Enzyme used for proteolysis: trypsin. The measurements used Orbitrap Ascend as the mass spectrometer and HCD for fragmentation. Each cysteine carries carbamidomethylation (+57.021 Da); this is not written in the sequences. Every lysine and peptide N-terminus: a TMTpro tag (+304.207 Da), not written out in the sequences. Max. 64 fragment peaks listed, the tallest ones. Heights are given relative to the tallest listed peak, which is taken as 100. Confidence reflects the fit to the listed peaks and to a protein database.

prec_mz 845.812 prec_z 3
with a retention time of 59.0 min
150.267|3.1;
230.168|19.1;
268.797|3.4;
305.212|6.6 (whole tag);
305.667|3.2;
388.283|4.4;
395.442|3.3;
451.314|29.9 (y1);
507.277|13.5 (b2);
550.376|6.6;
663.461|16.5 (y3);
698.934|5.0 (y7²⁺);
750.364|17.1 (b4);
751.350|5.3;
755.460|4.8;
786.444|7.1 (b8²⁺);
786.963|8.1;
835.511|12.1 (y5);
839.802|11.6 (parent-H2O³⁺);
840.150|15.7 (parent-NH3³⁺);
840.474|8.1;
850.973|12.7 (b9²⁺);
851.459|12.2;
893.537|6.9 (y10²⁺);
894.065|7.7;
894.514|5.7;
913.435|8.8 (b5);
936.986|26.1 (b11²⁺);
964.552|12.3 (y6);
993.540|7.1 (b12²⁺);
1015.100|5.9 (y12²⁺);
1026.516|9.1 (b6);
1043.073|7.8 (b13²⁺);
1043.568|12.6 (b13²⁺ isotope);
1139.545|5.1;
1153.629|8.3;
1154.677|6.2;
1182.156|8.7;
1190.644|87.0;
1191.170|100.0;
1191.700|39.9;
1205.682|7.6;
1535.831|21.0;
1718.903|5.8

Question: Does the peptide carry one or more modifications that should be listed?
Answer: No reportable modification.

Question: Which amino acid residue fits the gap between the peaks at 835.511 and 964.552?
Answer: The gap comes to 129.041. The residue that fits is glutamate (E), residue mass 129.043.

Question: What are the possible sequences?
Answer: SDQDYILKEGDLVK
Assignment confidence: firm, 99%
Runners-up: nothing close

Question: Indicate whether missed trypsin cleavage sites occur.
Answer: Yes: after K8 (1 in all).